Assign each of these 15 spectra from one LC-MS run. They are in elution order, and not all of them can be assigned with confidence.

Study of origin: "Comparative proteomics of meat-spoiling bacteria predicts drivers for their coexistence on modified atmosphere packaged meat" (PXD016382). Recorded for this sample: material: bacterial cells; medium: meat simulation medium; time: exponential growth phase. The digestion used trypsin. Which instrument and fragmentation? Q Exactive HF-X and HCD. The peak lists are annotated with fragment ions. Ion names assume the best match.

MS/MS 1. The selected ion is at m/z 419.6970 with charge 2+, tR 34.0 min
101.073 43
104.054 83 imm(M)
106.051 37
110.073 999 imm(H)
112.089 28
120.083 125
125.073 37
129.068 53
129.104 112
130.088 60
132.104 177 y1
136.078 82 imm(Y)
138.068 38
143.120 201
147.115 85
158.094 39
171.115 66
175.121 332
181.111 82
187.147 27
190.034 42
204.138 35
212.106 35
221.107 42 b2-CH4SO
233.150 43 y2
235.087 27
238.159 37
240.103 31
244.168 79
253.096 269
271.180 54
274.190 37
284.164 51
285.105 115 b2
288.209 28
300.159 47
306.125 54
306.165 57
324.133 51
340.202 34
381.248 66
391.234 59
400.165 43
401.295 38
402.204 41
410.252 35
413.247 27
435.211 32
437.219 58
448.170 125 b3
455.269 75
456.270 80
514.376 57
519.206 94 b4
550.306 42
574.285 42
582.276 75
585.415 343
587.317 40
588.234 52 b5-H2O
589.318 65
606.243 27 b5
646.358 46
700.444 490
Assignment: M(+15.99)HYASTL
Confidence in the match: medium
Observed mass: 837.379 Da

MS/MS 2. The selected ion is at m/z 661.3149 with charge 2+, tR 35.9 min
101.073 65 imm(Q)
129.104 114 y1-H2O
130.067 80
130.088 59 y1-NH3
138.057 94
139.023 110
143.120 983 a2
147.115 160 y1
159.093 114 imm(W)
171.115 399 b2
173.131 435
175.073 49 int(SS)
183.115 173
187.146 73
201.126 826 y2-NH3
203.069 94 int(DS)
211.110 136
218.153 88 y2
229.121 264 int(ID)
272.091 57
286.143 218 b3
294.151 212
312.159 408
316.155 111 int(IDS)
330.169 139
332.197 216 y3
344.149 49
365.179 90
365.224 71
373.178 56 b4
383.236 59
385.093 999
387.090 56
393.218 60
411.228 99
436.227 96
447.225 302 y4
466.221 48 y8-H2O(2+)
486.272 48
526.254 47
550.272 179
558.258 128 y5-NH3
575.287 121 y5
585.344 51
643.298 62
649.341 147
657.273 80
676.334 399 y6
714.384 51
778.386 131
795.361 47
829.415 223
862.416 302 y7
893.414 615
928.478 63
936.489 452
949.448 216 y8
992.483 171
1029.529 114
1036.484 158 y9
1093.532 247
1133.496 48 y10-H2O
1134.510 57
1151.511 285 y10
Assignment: GIDSSWTQN(+0.98)NAK
Confidence in the match: fairly high
Not ruled out: GIDSSWTQNN(+0.98)AK, very low
Same sequence; the site is what is uncertain.
Calculated mass: 1320.5946 Da; Observed mass: 1320.615 Da

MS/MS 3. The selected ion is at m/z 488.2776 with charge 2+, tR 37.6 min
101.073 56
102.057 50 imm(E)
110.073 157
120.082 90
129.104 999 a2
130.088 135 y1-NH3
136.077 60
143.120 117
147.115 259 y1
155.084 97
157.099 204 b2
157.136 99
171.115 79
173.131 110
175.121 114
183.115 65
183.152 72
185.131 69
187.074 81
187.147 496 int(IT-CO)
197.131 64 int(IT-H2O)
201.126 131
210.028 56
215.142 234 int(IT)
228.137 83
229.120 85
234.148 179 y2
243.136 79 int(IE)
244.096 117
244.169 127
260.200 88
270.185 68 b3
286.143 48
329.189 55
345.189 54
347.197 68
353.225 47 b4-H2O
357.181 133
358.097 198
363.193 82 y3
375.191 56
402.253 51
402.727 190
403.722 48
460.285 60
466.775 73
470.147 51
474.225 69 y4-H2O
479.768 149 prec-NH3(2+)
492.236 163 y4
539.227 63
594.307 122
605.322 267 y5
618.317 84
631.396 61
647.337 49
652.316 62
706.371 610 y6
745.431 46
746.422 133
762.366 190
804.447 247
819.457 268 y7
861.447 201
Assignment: GVITIEESK
Confidence in the match: medium
Not ruled out: GVITLEESK, very low
Mass alone cannot separate the I and L versions.
Observed mass: 974.541 Da

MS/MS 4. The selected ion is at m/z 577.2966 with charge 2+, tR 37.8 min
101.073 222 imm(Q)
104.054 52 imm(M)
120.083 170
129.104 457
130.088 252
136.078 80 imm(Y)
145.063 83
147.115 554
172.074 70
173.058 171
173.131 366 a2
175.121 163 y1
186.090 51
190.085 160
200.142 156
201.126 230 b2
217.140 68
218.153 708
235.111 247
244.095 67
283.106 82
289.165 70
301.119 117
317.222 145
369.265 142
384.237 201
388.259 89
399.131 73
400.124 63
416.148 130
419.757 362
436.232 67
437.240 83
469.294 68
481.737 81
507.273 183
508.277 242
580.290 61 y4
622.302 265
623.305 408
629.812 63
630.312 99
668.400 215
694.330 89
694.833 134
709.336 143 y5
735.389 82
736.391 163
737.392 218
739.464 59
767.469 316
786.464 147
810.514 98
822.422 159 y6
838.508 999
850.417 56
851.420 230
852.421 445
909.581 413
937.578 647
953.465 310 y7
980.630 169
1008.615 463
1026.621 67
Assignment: TVMLEQNYR
Confidence in the match: fairly high
Calculated mass: 1152.5597 Da; Observed mass: 1152.579 Da

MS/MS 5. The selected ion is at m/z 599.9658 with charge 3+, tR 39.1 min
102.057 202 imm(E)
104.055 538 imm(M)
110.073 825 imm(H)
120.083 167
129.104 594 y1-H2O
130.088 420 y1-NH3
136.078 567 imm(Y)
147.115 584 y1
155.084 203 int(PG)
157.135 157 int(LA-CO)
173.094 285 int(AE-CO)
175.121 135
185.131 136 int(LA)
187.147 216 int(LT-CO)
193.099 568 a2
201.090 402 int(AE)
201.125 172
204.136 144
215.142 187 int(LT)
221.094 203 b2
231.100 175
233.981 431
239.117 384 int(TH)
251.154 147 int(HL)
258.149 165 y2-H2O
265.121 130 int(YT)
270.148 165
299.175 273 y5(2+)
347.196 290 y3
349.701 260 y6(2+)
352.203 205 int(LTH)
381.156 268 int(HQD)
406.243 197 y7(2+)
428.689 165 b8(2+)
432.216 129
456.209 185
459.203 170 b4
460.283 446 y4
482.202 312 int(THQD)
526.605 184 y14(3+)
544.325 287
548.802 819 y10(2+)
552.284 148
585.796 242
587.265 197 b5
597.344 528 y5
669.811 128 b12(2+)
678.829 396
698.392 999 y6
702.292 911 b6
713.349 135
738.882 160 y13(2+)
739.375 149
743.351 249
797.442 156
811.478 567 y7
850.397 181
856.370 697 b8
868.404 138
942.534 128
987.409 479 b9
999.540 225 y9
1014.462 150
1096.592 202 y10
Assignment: GYTHQDPGMLTHLAEK
Confidence in the match: high
Calculated mass: 1796.8516 Da; Observed mass: 1796.876 Da

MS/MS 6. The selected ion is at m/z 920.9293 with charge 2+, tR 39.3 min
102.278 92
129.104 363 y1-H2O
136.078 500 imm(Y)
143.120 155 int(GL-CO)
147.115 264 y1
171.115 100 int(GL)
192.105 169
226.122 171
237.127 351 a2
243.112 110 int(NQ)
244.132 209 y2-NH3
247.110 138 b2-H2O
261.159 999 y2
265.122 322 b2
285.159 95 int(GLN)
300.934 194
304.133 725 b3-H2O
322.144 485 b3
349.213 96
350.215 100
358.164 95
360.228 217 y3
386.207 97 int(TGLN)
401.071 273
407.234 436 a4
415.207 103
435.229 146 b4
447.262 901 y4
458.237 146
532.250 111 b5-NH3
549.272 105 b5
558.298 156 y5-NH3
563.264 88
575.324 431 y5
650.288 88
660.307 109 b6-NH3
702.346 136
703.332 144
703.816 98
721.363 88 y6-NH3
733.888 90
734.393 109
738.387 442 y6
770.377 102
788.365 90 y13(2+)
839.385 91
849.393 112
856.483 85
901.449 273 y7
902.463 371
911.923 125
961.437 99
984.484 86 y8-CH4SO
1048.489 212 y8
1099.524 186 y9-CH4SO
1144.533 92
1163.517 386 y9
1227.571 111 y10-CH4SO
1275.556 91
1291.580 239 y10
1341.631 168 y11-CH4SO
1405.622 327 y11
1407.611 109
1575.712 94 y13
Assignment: YTGLNQDM(+15.99)YYQSVNK picked at isotope +1
Confidence in the match: high
Calculated mass: 1838.8145 Da; Protein's organism: Leuconostoc gasicomitatum; Observed mass: 1839.844 Da (M+1 peak)

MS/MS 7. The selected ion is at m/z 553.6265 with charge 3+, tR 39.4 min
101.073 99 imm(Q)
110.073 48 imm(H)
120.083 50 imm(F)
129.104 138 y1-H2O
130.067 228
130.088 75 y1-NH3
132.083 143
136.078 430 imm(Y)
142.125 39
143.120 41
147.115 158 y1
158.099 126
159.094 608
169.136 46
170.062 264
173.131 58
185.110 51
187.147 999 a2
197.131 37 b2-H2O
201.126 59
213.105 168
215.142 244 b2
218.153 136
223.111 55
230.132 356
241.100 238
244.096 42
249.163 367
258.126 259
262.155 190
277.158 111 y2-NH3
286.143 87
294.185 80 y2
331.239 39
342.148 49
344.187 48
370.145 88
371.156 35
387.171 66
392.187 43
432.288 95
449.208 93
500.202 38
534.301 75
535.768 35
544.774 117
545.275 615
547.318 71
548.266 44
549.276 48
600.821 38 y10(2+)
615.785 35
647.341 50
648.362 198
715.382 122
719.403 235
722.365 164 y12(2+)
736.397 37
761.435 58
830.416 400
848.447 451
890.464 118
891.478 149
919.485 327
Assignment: TIDQSTAHHLPYFK picked at isotope +1
Confidence in the match: low
Observed mass: 1657.858 Da (M+1 peak)

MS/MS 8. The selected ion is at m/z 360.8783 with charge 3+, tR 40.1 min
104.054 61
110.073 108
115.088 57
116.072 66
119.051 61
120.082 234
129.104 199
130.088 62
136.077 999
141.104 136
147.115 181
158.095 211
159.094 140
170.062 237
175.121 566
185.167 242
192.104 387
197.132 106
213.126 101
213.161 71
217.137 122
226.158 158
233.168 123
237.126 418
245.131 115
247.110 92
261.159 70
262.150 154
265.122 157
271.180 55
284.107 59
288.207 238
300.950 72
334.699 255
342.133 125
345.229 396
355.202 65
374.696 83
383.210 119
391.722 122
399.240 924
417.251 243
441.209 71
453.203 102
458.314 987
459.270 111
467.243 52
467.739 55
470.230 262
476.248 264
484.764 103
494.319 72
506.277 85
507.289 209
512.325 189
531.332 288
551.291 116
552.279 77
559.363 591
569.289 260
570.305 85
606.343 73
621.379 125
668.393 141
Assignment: none found
Observed mass: 1079.613 Da

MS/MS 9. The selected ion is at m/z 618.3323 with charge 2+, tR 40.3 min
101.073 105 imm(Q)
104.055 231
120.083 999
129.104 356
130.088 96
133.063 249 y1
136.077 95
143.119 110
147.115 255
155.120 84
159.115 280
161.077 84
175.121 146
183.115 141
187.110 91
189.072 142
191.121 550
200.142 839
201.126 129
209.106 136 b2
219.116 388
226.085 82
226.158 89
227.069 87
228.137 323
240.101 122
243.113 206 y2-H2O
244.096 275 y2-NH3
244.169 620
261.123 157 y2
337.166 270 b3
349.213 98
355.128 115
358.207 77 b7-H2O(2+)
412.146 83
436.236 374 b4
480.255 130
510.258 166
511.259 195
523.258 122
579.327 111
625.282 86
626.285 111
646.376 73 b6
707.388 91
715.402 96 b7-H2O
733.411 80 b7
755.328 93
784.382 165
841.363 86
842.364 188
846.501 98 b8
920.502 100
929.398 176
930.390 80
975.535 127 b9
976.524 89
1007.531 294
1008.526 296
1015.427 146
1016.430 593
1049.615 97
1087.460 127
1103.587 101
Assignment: AHQVPLSLEQN
Confidence in the match: high
Calculated mass: 1234.6306 Da; Protein's organism: Leuconostoc gasicomitatum; Observed mass: 1234.650 Da

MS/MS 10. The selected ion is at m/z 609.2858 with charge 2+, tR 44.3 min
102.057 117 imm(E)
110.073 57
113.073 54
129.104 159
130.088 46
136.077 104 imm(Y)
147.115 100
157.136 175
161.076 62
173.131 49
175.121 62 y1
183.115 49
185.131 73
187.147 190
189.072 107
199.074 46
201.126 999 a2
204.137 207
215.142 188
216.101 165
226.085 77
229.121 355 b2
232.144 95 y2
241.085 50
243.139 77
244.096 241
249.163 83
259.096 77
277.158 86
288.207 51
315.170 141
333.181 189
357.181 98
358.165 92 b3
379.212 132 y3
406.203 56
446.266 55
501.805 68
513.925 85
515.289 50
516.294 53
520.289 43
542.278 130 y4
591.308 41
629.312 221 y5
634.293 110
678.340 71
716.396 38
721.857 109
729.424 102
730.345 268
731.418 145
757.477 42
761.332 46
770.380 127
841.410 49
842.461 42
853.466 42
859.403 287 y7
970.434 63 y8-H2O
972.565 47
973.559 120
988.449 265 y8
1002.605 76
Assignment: DLEETSYFGR picked at isotope +1
Confidence in the match: high
Calculated mass: 1215.5408 Da; Observed mass: 1216.557 Da (M+1 peak)

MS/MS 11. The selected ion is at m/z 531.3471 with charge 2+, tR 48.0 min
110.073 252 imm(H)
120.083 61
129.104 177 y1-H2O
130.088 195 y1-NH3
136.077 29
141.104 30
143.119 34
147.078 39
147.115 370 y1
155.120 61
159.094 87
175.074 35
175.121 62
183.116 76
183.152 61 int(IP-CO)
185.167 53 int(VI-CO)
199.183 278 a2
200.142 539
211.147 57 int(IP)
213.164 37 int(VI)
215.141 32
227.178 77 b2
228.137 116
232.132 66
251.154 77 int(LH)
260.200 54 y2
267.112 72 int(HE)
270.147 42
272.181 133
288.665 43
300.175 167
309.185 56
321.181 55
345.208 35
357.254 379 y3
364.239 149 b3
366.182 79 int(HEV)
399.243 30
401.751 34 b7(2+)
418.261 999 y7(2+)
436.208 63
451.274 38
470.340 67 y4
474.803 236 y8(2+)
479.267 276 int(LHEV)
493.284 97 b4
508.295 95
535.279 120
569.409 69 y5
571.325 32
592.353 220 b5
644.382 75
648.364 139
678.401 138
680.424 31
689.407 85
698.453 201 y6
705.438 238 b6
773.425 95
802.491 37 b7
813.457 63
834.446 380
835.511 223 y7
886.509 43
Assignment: ILHEVIPIK
Confidence in the match: high
Calculated mass: 1060.6645 Da; Observed mass: 1060.680 Da

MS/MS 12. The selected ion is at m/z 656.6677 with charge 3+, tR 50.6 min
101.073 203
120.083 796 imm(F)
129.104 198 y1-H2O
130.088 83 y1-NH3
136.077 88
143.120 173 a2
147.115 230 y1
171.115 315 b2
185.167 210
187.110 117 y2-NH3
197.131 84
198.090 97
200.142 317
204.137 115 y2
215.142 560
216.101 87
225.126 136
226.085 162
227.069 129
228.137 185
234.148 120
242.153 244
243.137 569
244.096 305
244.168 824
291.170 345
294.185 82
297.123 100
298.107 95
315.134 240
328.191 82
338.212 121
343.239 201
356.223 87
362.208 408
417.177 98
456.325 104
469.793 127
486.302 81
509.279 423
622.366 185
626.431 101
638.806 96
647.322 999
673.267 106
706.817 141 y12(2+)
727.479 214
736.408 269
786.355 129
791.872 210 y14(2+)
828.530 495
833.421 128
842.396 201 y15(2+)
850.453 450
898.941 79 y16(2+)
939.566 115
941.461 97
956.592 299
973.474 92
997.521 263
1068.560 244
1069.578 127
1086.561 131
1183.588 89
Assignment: VALTGLTMAENFRDDEGK picked at isotope +1
Confidence in the match: fairly high
Calculated mass: 1965.9466 Da; Observed mass: 1966.981 Da (M+1 peak)

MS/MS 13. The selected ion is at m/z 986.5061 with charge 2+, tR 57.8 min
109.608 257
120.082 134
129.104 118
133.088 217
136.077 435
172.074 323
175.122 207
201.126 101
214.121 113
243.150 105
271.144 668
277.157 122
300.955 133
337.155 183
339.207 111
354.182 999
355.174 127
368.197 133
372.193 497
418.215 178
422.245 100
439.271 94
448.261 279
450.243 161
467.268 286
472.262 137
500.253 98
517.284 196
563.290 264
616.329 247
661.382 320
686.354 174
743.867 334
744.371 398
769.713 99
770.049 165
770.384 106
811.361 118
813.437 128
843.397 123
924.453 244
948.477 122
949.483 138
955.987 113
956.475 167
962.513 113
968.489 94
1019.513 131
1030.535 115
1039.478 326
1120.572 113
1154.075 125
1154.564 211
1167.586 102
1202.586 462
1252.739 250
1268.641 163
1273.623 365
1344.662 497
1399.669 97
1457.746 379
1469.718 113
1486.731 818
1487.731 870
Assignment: no reliable match
Observed mass: 1970.998 Da

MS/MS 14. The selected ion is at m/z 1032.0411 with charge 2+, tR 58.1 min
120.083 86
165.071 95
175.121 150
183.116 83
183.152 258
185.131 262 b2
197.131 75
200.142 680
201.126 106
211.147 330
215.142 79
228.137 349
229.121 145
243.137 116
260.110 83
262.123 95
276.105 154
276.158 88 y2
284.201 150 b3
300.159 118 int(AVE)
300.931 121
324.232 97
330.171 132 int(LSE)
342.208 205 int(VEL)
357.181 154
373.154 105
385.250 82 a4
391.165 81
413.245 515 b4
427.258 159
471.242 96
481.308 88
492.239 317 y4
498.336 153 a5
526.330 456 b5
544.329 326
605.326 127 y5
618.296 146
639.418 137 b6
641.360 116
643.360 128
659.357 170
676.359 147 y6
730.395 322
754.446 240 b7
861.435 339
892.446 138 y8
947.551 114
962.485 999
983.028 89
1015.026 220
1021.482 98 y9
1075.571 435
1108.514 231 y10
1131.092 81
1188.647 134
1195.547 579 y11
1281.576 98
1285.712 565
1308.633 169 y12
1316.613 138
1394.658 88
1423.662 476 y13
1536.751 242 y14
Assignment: LAVELIDISSESEALSEEK picked at isotope +1
Confidence in the match: high
Calculated mass: 2061.0365 Da; Protein's organism: Leuconostoc gasicomitatum; Observed mass: 2062.068 Da (M+1 peak)

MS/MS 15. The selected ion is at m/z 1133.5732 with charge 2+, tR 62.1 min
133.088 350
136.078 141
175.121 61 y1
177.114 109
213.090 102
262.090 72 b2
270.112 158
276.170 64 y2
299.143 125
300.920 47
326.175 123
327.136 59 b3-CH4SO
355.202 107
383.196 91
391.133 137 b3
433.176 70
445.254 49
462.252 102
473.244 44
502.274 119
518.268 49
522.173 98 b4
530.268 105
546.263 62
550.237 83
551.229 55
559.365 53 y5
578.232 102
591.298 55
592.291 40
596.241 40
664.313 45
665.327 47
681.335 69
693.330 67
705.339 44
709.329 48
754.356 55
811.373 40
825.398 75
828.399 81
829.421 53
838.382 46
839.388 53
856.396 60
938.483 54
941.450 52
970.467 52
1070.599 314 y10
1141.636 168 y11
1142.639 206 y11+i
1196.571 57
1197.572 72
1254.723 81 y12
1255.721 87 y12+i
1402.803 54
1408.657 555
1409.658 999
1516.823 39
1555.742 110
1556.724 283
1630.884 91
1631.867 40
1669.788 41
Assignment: M(+15.99)NEMINNFIAPGLEDLAVTR picked at isotope +2
Confidence in the match: low
Not ruled out: M(+15.99)NEMINN(+0.98)FIAPGLEDLAVTR picked at isotope +1, very low; M(+15.99)NEMIN(+0.98)NFIAPGLEDLAVTR picked at isotope +1, very low
The 1 Da shift has two readings: isotope or deamidation.
Observed mass: 2265.132 Da (M+2 peak)